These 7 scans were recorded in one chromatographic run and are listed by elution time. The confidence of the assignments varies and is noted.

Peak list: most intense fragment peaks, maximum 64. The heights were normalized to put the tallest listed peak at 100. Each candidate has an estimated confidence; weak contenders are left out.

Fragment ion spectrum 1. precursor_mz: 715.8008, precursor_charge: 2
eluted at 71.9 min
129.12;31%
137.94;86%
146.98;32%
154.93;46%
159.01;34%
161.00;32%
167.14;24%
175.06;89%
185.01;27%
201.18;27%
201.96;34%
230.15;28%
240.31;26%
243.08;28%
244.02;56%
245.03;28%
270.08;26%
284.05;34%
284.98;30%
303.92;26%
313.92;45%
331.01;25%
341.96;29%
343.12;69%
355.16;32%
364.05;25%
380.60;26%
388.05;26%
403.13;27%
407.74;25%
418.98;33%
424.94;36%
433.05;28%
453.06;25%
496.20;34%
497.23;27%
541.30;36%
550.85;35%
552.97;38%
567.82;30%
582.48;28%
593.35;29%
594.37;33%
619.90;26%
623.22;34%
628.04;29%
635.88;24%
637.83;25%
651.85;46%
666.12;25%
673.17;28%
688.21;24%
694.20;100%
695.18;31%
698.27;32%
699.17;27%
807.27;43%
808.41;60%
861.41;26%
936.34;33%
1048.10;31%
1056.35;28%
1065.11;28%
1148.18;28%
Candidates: {"AM[Oxidation]M[Oxidation]EEIAGFEDR": "confident"}
PTMs: oxidation on M2 and oxidation on M3; Formula: C58H91N15O23S2; Calculated monoisotopic mass: 1429.5854 Da; Bond coverage: 6 of 11; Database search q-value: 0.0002; Organism: Homo sapiens
Fragment matches:
129.12;31% unassigned
137.94;86% unassigned
146.98;32% unassigned
154.93;46% unassigned
159.01;34% unassigned
161.00;32% unassigned
167.14;24% unassigned
175.06;89% y1
185.01;27% unassigned
201.18;27% unassigned
201.96;34% unassigned
230.15;28% unassigned
240.31;26% unassigned
243.08;28% unassigned
244.02;56% unassigned
245.03;28% unassigned
270.08;26% unassigned
284.05;34% unassigned
284.98;30% unassigned
303.92;26% unassigned
313.92;45% unassigned
331.01;25% unassigned
341.96;29% unassigned
343.12;69% unassigned
355.16;32% unassigned
364.05;25% unassigned
380.60;26% unassigned
388.05;26% unassigned
403.13;27% unassigned
407.74;25% unassigned
418.98;33% y3
424.94;36% unassigned
433.05;28% unassigned
453.06;25% unassigned
496.20;34% unassigned
497.23;27% unassigned
541.30;36% unassigned
550.85;35% unassigned
552.97;38% unassigned
567.82;30% unassigned
582.48;28% unassigned
593.35;29% unassigned
594.37;33% unassigned
619.90;26% unassigned
623.22;34% y5
628.04;29% unassigned
635.88;24% unassigned
637.83;25% unassigned
651.85;46% unassigned
666.12;25% unassigned
673.17;28% unassigned
688.21;24% unassigned
694.20;100% y6
695.18;31% y6 13C
698.27;32% unassigned
699.17;27% unassigned
807.27;43% y7
808.41;60% unassigned
861.41;26% unassigned
936.34;33% y8
1048.10;31% unassigned
1056.35;28% unassigned
1065.11;28% unassigned
1148.18;28% unassigned

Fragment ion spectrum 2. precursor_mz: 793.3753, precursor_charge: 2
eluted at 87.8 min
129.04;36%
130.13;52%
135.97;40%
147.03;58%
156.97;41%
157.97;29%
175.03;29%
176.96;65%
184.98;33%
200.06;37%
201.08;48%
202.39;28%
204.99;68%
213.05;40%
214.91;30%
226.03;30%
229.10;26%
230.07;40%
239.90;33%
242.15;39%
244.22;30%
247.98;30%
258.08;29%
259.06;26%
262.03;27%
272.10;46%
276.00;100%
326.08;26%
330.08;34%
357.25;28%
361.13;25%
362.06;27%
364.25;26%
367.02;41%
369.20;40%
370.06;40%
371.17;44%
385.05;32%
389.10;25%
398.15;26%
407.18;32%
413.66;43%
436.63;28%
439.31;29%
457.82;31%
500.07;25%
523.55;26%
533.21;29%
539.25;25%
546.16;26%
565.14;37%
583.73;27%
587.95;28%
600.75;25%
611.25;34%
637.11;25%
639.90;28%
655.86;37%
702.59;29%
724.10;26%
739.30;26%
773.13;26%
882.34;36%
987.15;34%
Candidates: {"GFAELQTDM[Oxidation]TDLTK": "probable"}
PTMs: oxidation on M9; Formula: C67H108N16O26S; Calculated monoisotopic mass: 1584.7341 Da; Bond coverage: 5 of 13; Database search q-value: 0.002; Organism: Homo sapiens
Fragment matches:
129.04;36% y1-H2O
130.13;52% unassigned
135.97;40% unassigned
147.03;58% y1
156.97;41% unassigned
157.97;29% unassigned
175.03;29% unassigned
176.96;65% a2
184.98;33% unassigned
200.06;37% unassigned
201.08;48% unassigned
202.39;28% unassigned
204.99;68% b2
213.05;40% unassigned
214.91;30% unassigned
226.03;30% unassigned
229.10;26% unassigned
230.07;40% unassigned
239.90;33% unassigned
242.15;39% unassigned
244.22;30% unassigned
247.98;30% y2 or a3
258.08;29% b3-H2O
259.06;26% unassigned
262.03;27% unassigned
272.10;46% unassigned
276.00;100% b3
326.08;26% unassigned
330.08;34% unassigned
357.25;28% unassigned
361.13;25% y3
362.06;27% unassigned
364.25;26% unassigned
367.02;41% unassigned
369.20;40% unassigned
370.06;40% unassigned
371.17;44% unassigned
385.05;32% unassigned
389.10;25% unassigned
398.15;26% unassigned
407.18;32% unassigned
413.66;43% unassigned
436.63;28% unassigned
439.31;29% unassigned
457.82;31% unassigned
500.07;25% b5-H2O
523.55;26% unassigned
533.21;29% unassigned
539.25;25% unassigned
546.16;26% unassigned
565.14;37% unassigned
583.73;27% unassigned
587.95;28% unassigned
600.75;25% unassigned
611.25;34% unassigned
637.11;25% unassigned
639.90;28% unassigned
655.86;37% y11^2
702.59;29% unassigned
724.10;26% y6
739.30;26% unassigned
773.13;26% unassigned
882.34;36% unassigned
987.15;34% unassigned

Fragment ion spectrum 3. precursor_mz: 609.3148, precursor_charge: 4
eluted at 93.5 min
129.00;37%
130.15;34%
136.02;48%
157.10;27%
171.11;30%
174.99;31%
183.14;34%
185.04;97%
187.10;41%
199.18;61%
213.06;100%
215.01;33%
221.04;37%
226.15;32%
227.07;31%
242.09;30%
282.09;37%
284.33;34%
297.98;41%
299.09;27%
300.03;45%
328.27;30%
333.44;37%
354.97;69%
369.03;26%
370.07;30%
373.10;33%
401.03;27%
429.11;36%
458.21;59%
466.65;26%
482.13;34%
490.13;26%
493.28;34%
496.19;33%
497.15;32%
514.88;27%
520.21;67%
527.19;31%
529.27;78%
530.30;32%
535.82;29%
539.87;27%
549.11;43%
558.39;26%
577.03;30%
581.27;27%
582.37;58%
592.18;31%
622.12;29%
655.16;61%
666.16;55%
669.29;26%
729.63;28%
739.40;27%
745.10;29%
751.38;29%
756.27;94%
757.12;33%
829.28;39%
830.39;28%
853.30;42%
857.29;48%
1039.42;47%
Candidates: {"DPSEARPLTPDSEPLYHAVIAR": "confident"}
PTMs: none; Formula: C107H168N30O35; Calculated monoisotopic mass: 2433.2288 Da; Bond coverage: 9 of 21; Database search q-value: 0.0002; Organism: Homo sapiens
Fragment matches:
129.00;37% unassigned
130.15;34% unassigned
136.02;48% imm(Y)
157.10;27% y1-H2O
171.11;30% unassigned
174.99;31% y1
183.14;34% unassigned
185.04;97% a2
187.10;41% unassigned
199.18;61% unassigned
213.06;100% b2
215.01;33% unassigned
221.04;37% unassigned
226.15;32% unassigned
227.07;31% unassigned
242.09;30% unassigned
282.09;37% unassigned
284.33;34% unassigned
297.98;41% unassigned
299.09;27% unassigned
300.03;45% b3
328.27;30% unassigned
333.44;37% unassigned
354.97;69% unassigned
369.03;26% unassigned
370.07;30% unassigned
373.10;33% unassigned
401.03;27% a4
429.11;36% b4
458.21;59% y4
466.65;26% unassigned
482.13;34% b5-H2O
490.13;26% y13^3
493.28;34% unassigned
496.19;33% unassigned
497.15;32% unassigned
514.88;27% unassigned
520.21;67% unassigned
527.19;31% unassigned
529.27;78% y5
530.30;32% y5 13C
535.82;29% unassigned
539.87;27% unassigned
549.11;43% unassigned
558.39;26% unassigned
577.03;30% unassigned
581.27;27% b11-H2O^2
582.37;58% unassigned
592.18;31% unassigned
622.12;29% unassigned
655.16;61% unassigned
666.16;55% unassigned
669.29;26% y18^3
729.63;28% unassigned
739.40;27% unassigned
745.10;29% unassigned
751.38;29% unassigned
756.27;94% unassigned
757.12;33% unassigned
829.28;39% y7
830.39;28% unassigned
853.30;42% unassigned
857.29;48% unassigned
1039.42;47% y9

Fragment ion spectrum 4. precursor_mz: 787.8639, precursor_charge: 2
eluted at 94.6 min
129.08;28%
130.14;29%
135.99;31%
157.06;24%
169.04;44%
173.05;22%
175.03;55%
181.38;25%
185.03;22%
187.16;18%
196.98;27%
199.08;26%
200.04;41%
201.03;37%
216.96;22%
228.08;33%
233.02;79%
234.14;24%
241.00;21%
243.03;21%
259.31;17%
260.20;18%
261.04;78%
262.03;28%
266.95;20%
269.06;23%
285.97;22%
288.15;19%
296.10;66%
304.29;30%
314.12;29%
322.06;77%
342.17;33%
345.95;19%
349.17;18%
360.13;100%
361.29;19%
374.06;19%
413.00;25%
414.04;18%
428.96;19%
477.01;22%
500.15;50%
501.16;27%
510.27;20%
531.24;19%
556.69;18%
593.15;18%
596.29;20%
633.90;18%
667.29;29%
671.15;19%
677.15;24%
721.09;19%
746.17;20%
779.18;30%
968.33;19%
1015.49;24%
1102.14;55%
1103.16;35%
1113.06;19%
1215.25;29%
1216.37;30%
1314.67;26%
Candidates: {"M[Oxidation]LVISGGDGYEDFR": "probable"}
PTMs: oxidation on M1; Formula: C68H103N17O24S; Calculated monoisotopic mass: 1573.7083 Da; Bond coverage: 4 of 13; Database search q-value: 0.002; Organism: Homo sapiens
Fragment matches:
129.08;28% unassigned
130.14;29% unassigned
135.99;31% imm(Y)
157.06;24% y1-H2O
169.04;44% unassigned
173.05;22% unassigned
175.03;55% y1
181.38;25% unassigned
185.03;22% unassigned
187.16;18% unassigned
196.98;27% unassigned
199.08;26% unassigned
200.04;41% unassigned
201.03;37% unassigned
216.96;22% unassigned
228.08;33% unassigned
233.02;79% a2
234.14;24% unassigned
241.00;21% unassigned
243.03;21% b2-H2O
259.31;17% unassigned
260.20;18% unassigned
261.04;78% b2
262.03;28% unassigned
266.95;20% unassigned
269.06;23% unassigned
285.97;22% unassigned
288.15;19% unassigned
296.10;66% unassigned
304.29;30% unassigned
314.12;29% unassigned
322.06;77% y2
342.17;33% b3-H2O
345.95;19% unassigned
349.17;18% unassigned
360.13;100% b3
361.29;19% b3 13C
374.06;19% unassigned
413.00;25% unassigned
414.04;18% unassigned
428.96;19% unassigned
477.01;22% unassigned
500.15;50% unassigned
501.16;27% unassigned
510.27;20% unassigned
531.24;19% unassigned
556.69;18% unassigned
593.15;18% unassigned
596.29;20% unassigned
633.90;18% unassigned
667.29;29% unassigned
671.15;19% unassigned
677.15;24% unassigned
721.09;19% unassigned
746.17;20% unassigned
779.18;30% unassigned
968.33;19% unassigned
1015.49;24% unassigned
1102.14;55% unassigned
1103.16;35% unassigned
1113.06;19% unassigned
1215.25;29% unassigned
1216.37;30% unassigned
1314.67;26% unassigned

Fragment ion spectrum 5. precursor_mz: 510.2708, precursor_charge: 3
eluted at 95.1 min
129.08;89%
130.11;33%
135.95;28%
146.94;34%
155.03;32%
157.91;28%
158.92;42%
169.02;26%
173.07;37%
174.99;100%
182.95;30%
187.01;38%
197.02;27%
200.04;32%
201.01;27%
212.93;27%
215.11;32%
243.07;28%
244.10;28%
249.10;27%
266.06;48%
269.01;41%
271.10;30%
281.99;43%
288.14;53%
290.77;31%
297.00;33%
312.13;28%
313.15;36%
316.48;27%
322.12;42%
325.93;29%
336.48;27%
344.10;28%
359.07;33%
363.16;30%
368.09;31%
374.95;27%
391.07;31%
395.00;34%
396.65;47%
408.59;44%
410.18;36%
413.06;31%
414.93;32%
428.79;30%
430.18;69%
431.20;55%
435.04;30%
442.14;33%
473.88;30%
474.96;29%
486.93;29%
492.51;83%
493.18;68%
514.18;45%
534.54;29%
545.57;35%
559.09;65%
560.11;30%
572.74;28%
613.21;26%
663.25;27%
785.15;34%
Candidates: {"DAQAKVDELEAALR": "confident"}
PTMs: none; Formula: C64H109N19O24; Calculated monoisotopic mass: 1527.7893 Da; Bond coverage: 9 of 13; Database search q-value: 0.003; Organism: Homo sapiens
Fragment matches:
129.08;89% unassigned
130.11;33% unassigned
135.95;28% unassigned
146.94;34% unassigned
155.03;32% unassigned
157.91;28% unassigned
158.92;42% a2
169.02;26% b2-H2O
173.07;37% unassigned
174.99;100% y1
182.95;30% unassigned
187.01;38% b2
197.02;27% unassigned
200.04;32% unassigned
201.01;27% unassigned
212.93;27% unassigned
215.11;32% unassigned
243.07;28% unassigned
244.10;28% unassigned
249.10;27% unassigned
266.06;48% unassigned
269.01;41% unassigned
271.10;30% unassigned
281.99;43% unassigned
288.14;53% y2
290.77;31% unassigned
297.00;33% unassigned
312.13;28% unassigned
313.15;36% unassigned
316.48;27% unassigned
322.12;42% unassigned
325.93;29% unassigned
336.48;27% unassigned
344.10;28% unassigned
359.07;33% y3
363.16;30% unassigned
368.09;31% unassigned
374.95;27% unassigned
391.07;31% unassigned
395.00;34% unassigned
396.65;47% unassigned
408.59;44% unassigned
410.18;36% unassigned
413.06;31% unassigned
414.93;32% unassigned
428.79;30% unassigned
430.18;69% y4
431.20;55% unassigned
435.04;30% unassigned
442.14;33% unassigned
473.88;30% unassigned
474.96;29% unassigned
486.93;29% unassigned
492.51;83% unassigned
493.18;68% unassigned
514.18;45% b5
534.54;29% unassigned
545.57;35% unassigned
559.09;65% y5
560.11;30% y5 13C
572.74;28% y10^2
613.21;26% b6
663.25;27% unassigned
785.15;34% unassigned

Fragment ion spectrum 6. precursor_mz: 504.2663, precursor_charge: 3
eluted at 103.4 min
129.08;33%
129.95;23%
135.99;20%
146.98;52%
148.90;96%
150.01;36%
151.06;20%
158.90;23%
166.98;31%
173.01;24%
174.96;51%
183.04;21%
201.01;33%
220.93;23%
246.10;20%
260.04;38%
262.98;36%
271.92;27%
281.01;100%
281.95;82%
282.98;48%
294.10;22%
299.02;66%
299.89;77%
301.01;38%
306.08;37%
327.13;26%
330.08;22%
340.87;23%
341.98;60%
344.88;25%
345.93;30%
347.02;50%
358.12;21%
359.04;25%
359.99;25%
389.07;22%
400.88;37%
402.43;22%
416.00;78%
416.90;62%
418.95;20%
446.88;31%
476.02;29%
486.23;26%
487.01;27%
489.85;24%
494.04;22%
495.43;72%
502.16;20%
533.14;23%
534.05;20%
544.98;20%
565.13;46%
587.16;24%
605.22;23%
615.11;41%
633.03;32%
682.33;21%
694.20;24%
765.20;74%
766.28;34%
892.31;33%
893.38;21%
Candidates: not identified

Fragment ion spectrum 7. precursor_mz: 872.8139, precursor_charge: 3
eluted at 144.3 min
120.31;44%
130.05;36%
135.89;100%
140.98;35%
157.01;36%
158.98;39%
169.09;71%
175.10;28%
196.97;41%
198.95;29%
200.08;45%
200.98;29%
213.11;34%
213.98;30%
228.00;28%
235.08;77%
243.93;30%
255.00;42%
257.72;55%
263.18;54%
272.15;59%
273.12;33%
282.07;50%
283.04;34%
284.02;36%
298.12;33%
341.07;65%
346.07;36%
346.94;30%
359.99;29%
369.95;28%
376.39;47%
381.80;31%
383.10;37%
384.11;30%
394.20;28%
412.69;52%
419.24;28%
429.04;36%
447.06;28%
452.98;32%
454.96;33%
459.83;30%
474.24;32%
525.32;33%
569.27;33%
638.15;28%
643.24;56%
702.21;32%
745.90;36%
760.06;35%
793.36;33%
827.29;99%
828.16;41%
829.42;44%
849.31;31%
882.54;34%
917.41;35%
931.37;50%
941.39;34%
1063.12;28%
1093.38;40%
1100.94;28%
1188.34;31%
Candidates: {"[Gln->pyro-Glu]-QKRTALHLASANGNSEVVQLLLDR": "possible"}
Fragment matches:
120.31;44% unassigned
130.05;36% unassigned
135.89;100% unassigned
140.98;35% unassigned
157.01;36% unassigned
158.98;39% unassigned
169.09;71% unassigned
175.10;28% y1
196.97;41% unassigned
198.95;29% b3^2
200.08;45% unassigned
200.98;29% unassigned
213.11;34% unassigned
213.98;30% unassigned
228.00;28% unassigned
235.08;77% unassigned
243.93;30% unassigned
255.00;42% unassigned
257.72;55% unassigned
263.18;54% unassigned
272.15;59% unassigned
273.12;33% unassigned
282.07;50% unassigned
283.04;34% unassigned
284.02;36% unassigned
298.12;33% unassigned
341.07;65% unassigned
346.07;36% unassigned
346.94;30% unassigned
359.99;29% unassigned
369.95;28% unassigned
376.39;47% unassigned
381.80;31% unassigned
383.10;37% unassigned
384.11;30% unassigned
394.20;28% unassigned
412.69;52% unassigned
419.24;28% unassigned
429.04;36% unassigned
447.06;28% unassigned
452.98;32% unassigned
454.96;33% unassigned
459.83;30% unassigned
474.24;32% unassigned
525.32;33% unassigned
569.27;33% unassigned
638.15;28% b12^2
643.24;56% unassigned
702.21;32% unassigned
745.90;36% unassigned
760.06;35% unassigned
793.36;33% y22^3
827.29;99% unassigned
828.16;41% unassigned
829.42;44% unassigned
849.31;31% unassigned
882.54;34% unassigned
917.41;35% unassigned
931.37;50% b8
941.39;34% unassigned
1063.12;28% unassigned
1093.38;40% unassigned
1100.94;28% unassigned
1188.34;31% unassigned

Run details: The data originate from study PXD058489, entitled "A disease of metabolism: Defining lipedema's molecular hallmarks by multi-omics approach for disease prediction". Sample from Homo sapiens. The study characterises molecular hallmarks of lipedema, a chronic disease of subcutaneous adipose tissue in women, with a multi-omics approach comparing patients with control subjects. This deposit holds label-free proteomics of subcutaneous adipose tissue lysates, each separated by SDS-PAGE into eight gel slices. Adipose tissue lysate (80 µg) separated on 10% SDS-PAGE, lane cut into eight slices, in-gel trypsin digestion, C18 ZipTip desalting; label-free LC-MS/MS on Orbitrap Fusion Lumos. Sample details: run type: fraction series; material: subcutaneous adipose tissue; fraction: gel slice 1. Enzyme used for proteolysis: trypsin. Acquisition was done on Orbitrap Fusion Lumos. Fragment masses are of low resolution, good to about 0.5 m/z.